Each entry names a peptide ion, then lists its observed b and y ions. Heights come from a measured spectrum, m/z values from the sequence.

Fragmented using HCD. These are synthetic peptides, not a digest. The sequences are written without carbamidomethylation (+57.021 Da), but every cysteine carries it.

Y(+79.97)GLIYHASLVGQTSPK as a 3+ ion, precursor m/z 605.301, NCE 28
147.11	11	y1+
244.17	21	y2+
301.06	15	b2+
331.20	4	y3+
358.70	4	y7++
414.14	14	b3+
432.25	9	y4+
527.23	3	b4+
560.30	8	y5+
562.81	28	y11++
617.33	100	y6+
644.34	33	y12++
700.88	34	y13++
716.39	43	y7+
757.42	12	y14++
785.93	17	y15++
827.35	3	b6+
829.48	8	y8+
898.39	8	b7+
916.51	14	y9+
985.42	14	b8+
987.55	24	y10+
1098.50	15	b9+

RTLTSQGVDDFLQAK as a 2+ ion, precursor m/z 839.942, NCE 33
147.11	24	y1+
218.15	44	y2+
346.21	20	y3+
371.24	5	b3+
372.70	5	b7++
422.24	7	b8++
459.29	12	y4+
472.29	8	b4+
479.75	2	b9++
537.26	16	b10++
559.32	5	b5+
606.36	19	y5+
610.80	9	b11++
667.34	5	b12++
687.38	13	b6+
721.39	9	y6+
744.40	13	b7+
766.89	5	b14++
836.41	5	y7+
843.47	13	b8+
958.50	32	b9+
992.50	3	y9+
1073.52	100	b10+
1207.60	2	y11+
1220.59	50	b11+
1333.67	48	b12+
1461.73	25	b13+
1532.77	11	b14+

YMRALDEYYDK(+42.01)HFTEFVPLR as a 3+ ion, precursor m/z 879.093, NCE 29
175.12	25	y1+
385.26	61	y3+
451.21	5	b3+
484.32	14	y4+
573.31	32	y9++
631.39	29	y5+
635.33	5	b5+
658.36	47	y10++
715.88	3	y11++
750.36	38	b6+
760.44	25	y6+
814.36	31	b12++
861.48	100	y7+
887.90	19	b13++
938.42	12	b14++
943.46	5	y14++
1002.94	12	b15++
1008.55	95	y8+
1042.47	14	b8+
1076.48	11	b16++
1126.01	4	b17++
1145.61	27	y9+
1205.53	5	b9+
1320.56	58	b10+
1430.74	4	y11+
1490.66	30	b11+

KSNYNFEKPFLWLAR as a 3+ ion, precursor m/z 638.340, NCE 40
175.12	43	y1+
216.13	5	b2+
246.16	12	y2+
330.18	5	b3+
359.24	21	y3+
451.77	7	y7++
493.24	7	b4+
515.81	3	y8++
545.32	52	y4+
607.28	5	b5+
658.40	48	y5+
754.35	3	b6+
805.47	36	y6+
883.39	5	b7+
902.52	100	y7+
1030.62	10	y8+
1159.66	5	y9+

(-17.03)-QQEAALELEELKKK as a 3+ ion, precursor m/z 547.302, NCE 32
147.11	18	y1+
240.10	100	b2+
275.21	17	y2+
369.14	50	b3+
387.74	4	y6++
403.30	9	y3+
440.18	24	b4+
444.28	24	y7++
508.80	36	y8++
511.21	5	b5+
516.39	8	y4+
565.34	76	y9++
600.86	90	y10++
636.38	68	y11++
645.43	11	y5+
700.90	54	y12++
774.47	28	y6+
887.56	36	y7+
1016.60	27	y8+
1129.68	6	y9+
1200.72	2	y10+

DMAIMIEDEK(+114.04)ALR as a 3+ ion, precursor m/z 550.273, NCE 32
175.12	14	y1+
247.07	58	b2+
288.20	14	y2+
301.19	2	y4++
318.11	37	b3+
359.24	19	y3+
423.23	4	y6++
431.20	5	b4+
487.75	5	y7++
544.29	18	y8++
562.24	1	b5+
601.38	16	y4+
609.81	21	y9++
666.35	5	y10++
701.87	5	y11++
730.42	20	y5+
845.45	53	y6+
974.49	100	y7+
1087.57	51	y8+
1218.61	25	y9+

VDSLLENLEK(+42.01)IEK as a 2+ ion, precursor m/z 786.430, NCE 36
147.11	40	y1+
215.10	78	b2+
276.16	36	y2+
302.13	100	b3+
389.24	45	y3+
415.22	18	b4+
559.34	52	y4+
688.39	47	y5+
801.47	14	y6+
915.51	32	y7+
1044.56	49	y8+
1157.64	15	y9+

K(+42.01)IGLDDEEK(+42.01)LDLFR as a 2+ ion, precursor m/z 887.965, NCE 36
175.12	27	y1+
284.20	29	b2+
322.19	13	y2+
341.22	40	b3+
435.27	71	y3+
454.30	1	b4+
550.30	25	y4+
569.33	2	b5+
663.38	21	y5+
833.49	32	y6+
942.44	1	b8+
962.53	26	y7+
1091.57	39	y8+
1206.60	41	y9+
1321.63	52	y10+
1434.71	13	y11+
1491.73	100	y12+
1604.82	9	y13+

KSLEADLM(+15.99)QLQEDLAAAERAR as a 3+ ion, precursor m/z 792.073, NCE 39
175.12	69	y1+
201.63	15	y3++
216.13	22	b2+
246.16	28	y2+
301.67	6	y5++
329.22	13	b3+
337.19	9	y6++
372.71	13	y7++
402.26	28	y3+
429.25	100	y8++
452.73	4	b8++
458.26	6	b4+
486.76	20	y9++
529.30	9	b5+
531.30	7	y4+
551.29	9	y10++
602.34	17	y5+
615.32	20	y11++
644.33	20	b6+
671.86	30	y12++
673.37	19	y6+
735.89	31	y13++
744.41	22	y7+
757.41	13	b7+
809.40	11	y14++
857.50	80	y8+
865.95	11	y15++
904.44	7	b8+
923.46	9	y16++
958.98	13	y17++
972.52	19	y9+
1023.50	6	y18++
1032.50	6	b9+
1080.04	4	y19++
1101.56	13	y10+
1123.56	9	y20++
1229.62	7	y11+

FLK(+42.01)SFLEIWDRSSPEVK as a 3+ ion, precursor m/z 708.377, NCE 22
147.11	2	y1+
246.18	6	y2+
261.16	14	b2+
431.27	22	b3+
518.30	2	b4+
608.82	6	y10++
673.34	5	y11++
729.88	10	y12++
803.42	16	y13++
846.93	78	y14++
931.99	100	y15++
939.48	5	b15++
988.53	3	y16++
989.01	3	b16++